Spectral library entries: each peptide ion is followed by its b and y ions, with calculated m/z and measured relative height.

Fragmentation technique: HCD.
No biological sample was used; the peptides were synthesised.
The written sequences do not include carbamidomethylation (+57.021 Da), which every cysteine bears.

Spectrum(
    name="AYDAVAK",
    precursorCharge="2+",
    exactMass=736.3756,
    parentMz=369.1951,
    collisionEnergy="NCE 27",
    ions={147.11: (0.140, "y1+"), 218.15: (0.450, "y2+"), 235.11: (0.120, "b2+"), 317.22: (0.130, "y3+"), 333.68: (0.030, "y6++"), 350.13: (0.140, "b3+"), 388.26: (0.210, "y4+"), 421.17: (0.020, "b4+"), 503.28: (1.000, "y5+"), 520.24: (0.020, "b5+"), 666.35: (0.320, "y6+")}
)

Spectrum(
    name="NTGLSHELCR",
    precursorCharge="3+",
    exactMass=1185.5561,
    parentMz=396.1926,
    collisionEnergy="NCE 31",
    ions={175.12: (0.220, "y1+"), 216.10: (0.090, "b2+"), 335.15: (0.250, "y2+"), 357.67: (0.770, "y5++"), 370.17: (0.100, "b7++"), 401.19: (0.930, "y6++"), 448.23: (0.550, "y3+"), 457.73: (0.260, "y7++"), 486.24: (0.290, "y8++"), 536.76: (0.060, "y9++"), 577.28: (1.000, "y4+"), 714.34: (0.300, "y5+"), 801.37: (0.370, "y6+"), 914.45: (0.020, "y7+")}
)

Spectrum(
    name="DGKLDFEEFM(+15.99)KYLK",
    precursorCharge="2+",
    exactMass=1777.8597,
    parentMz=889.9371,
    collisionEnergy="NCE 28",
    ions={147.11: (0.250, "y1+"), 260.20: (0.333, "y2+"), 301.15: (0.417, "b3+"), 414.23: (0.833, "b4+"), 423.26: (0.333, "y3+"), 529.26: (0.667, "b5+"), 551.36: (0.167, "y4+"), 676.33: (0.250, "b6+"), 739.87: (0.250, "y11++"), 760.34: (0.333, "b12++"), 803.91: (0.250, "y12++"), 805.37: (0.167, "b7+"), 816.88: (0.417, "b13++"), 832.42: (1.000, "y13++"), 845.46: (0.167, "y6+"), 934.42: (0.167, "b8+"), 974.50: (0.250, "y7+"), 1103.54: (0.250, "y8+"), 1250.61: (0.333, "y9+"), 1356.61: (0.083, "b11+"), 1365.64: (0.333, "y10+"), 1478.72: (0.083, "y11+")}
)

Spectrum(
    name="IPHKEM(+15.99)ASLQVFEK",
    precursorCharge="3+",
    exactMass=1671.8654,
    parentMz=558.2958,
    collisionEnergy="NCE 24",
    ions={147.11: (0.133, "y1+"), 211.14: (0.200, "b2+"), 455.73: (0.067, "b8++"), 522.29: (0.067, "y4+"), 625.83: (0.067, "b11++"), 650.35: (0.133, "y5+"), 663.34: (0.133, "y11++"), 731.87: (1.000, "y12++"), 763.43: (0.133, "y6+"), 780.40: (1.000, "y13++"), 850.47: (0.067, "y7+")}
)

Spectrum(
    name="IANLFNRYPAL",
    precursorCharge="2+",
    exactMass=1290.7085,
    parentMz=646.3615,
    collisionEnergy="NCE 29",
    ions={132.10: (0.060, "y1+"), 185.13: (0.270, "b2+"), 203.14: (0.020, "y2+"), 299.17: (0.570, "b3+"), 300.19: (0.440, "y3+"), 412.26: (0.080, "b4+"), 415.24: (0.030, "b7++"), 463.26: (0.060, "y4+"), 496.77: (0.030, "b8++"), 497.28: (0.050, "y8++"), 545.30: (0.030, "b9++"), 559.32: (0.030, "b5+"), 580.81: (0.040, "b10++"), 619.36: (0.110, "y5+"), 733.40: (0.440, "y6+"), 829.47: (0.160, "b7+"), 880.47: (1.000, "y7+"), 992.53: (0.390, "b8+"), 993.55: (0.360, "y8+"), 1107.59: (0.350, "y9+"), 1160.62: (0.040, "b10+"), 1178.63: (0.220, "y10+")}
)

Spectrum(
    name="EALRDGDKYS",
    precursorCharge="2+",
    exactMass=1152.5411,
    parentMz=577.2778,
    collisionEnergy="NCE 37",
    ions={106.05: (0.050, "y1+"), 201.09: (0.110, "b2+"), 269.11: (0.290, "y2+"), 397.21: (0.040, "y3+"), 443.22: (0.030, "b8++"), 470.27: (0.310, "b4+"), 524.76: (0.550, "b9++"), 569.26: (0.040, "y5+"), 585.30: (0.540, "b5+"), 642.32: (0.080, "b6+"), 757.35: (1.000, "b7+"), 885.44: (0.790, "b8+")}
)

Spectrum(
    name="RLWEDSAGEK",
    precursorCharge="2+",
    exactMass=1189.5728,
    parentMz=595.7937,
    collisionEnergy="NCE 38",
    ions={147.11: (0.640, "y1+"), 270.19: (0.060, "b2+"), 276.16: (0.120, "y2+"), 333.18: (0.330, "y3+"), 394.19: (0.030, "b6++"), 404.21: (0.120, "y4+"), 456.27: (0.090, "b3+"), 491.25: (0.220, "y5+"), 585.31: (0.210, "b4+"), 606.27: (0.070, "y6+"), 700.34: (1.000, "b5+"), 735.32: (0.050, "y7+"), 787.37: (0.500, "b6+"), 858.41: (0.220, "b7+"), 915.43: (0.740, "b8+"), 921.39: (0.060, "y8+"), 1034.48: (0.040, "y9+"), 1044.47: (0.400, "b9+")}
)

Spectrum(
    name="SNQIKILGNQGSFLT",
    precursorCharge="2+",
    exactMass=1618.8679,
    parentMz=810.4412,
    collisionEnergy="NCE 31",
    ions={120.07: (0.190, "y1+"), 202.08: (0.300, "b2+"), 233.15: (0.390, "y2+"), 330.14: (1.000, "b3+"), 443.22: (0.800, "b4+"), 484.78: (0.140, "b9++"), 548.81: (0.200, "b10++"), 571.32: (0.100, "b5+"), 577.32: (0.390, "b11++"), 620.84: (0.180, "b12++"), 652.33: (0.090, "y6+"), 684.40: (0.800, "b6+"), 797.49: (0.860, "b7+"), 823.39: (0.110, "y8+"), 854.51: (0.170, "b8+"), 968.55: (0.190, "b9+"), 1096.61: (0.160, "b10+"), 1153.63: (0.090, "b11+"), 1177.66: (0.220, "y11+"), 1240.66: (0.270, "b12+"), 1290.74: (0.110, "y12+"), 1387.73: (0.210, "b13+")}
)

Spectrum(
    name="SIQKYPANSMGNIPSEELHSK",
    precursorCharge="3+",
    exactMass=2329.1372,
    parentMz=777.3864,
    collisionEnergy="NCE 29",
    ions={147.11: (0.010, "y1+"), 201.12: (0.100, "b2+"), 234.14: (0.040, "y2+"), 329.18: (0.060, "b3+"), 371.20: (0.080, "y3+"), 457.28: (0.040, "b4+"), 463.73: (0.300, "y8++"), 484.29: (0.040, "y4+"), 495.26: (0.070, "b9++"), 589.29: (0.050, "b11++"), 613.33: (0.030, "y5+"), 620.34: (0.140, "b5+"), 646.31: (0.050, "b12++"), 702.85: (0.090, "b13++"), 742.37: (0.030, "y6+"), 788.43: (0.040, "b7+"), 829.41: (0.070, "y7+"), 855.91: (0.030, "y16++"), 902.47: (0.030, "b8+"), 926.46: (1.000, "y8+"), 937.44: (0.030, "y17++"), 989.51: (0.060, "b9+"), 1001.49: (0.010, "y18++"), 1039.54: (0.040, "y9+"), 1065.52: (0.020, "y19++"), 1092.52: (0.010, "b20++"), 1120.55: (0.020, "b10+"), 1153.58: (0.030, "y10+"), 1177.57: (0.020, "b11+"), 1210.61: (0.080, "y11+"), 1291.61: (0.090, "b12+"), 1341.65: (0.020, "y12+"), 1404.69: (0.040, "b13+"), 1428.68: (0.010, "y13+")}
)

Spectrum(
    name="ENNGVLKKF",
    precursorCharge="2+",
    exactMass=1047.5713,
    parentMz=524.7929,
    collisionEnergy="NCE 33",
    ions={166.09: (0.680, "y1+"), 244.09: (0.880, "b2+"), 294.18: (0.940, "y2+"), 346.23: (0.050, "y6++"), 358.14: (0.150, "b3+"), 403.25: (0.120, "y7++"), 415.16: (0.220, "b4+"), 422.28: (0.530, "y3+"), 514.23: (0.160, "b5+"), 535.36: (0.430, "y4+"), 634.43: (0.110, "y5+"), 691.45: (0.490, "y6+"), 805.49: (1.000, "y7+")}
)

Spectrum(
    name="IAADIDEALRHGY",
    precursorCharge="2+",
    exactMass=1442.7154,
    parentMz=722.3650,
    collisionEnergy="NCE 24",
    ions={185.13: (0.470, "b2+"), 239.10: (0.060, "y2+"), 256.17: (0.130, "b3+"), 371.19: (0.580, "b4+"), 376.16: (0.340, "y3+"), 423.22: (0.020, "y7++"), 480.73: (0.010, "y8++"), 484.28: (0.120, "b5+"), 532.26: (0.310, "y4+"), 534.79: (0.040, "b10++"), 537.27: (0.230, "y9++"), 594.79: (0.250, "y10++"), 599.30: (0.150, "b6+"), 603.32: (0.340, "b11++"), 630.30: (1.000, "y11++"), 631.83: (0.430, "b12++"), 645.35: (0.190, "y5+"), 665.82: (0.680, "y12++"), 716.38: (0.270, "y6+"), 728.35: (0.060, "b7+"), 799.38: (0.080, "b8+"), 845.43: (0.330, "y7+"), 912.47: (0.040, "b9+"), 960.45: (0.610, "y8+"), 1068.57: (0.260, "b10+"), 1073.54: (0.200, "y9+"), 1188.56: (0.180, "y10+"), 1205.63: (0.020, "b11+"), 1259.60: (0.220, "y11+"), 1330.64: (0.040, "y12+")}
)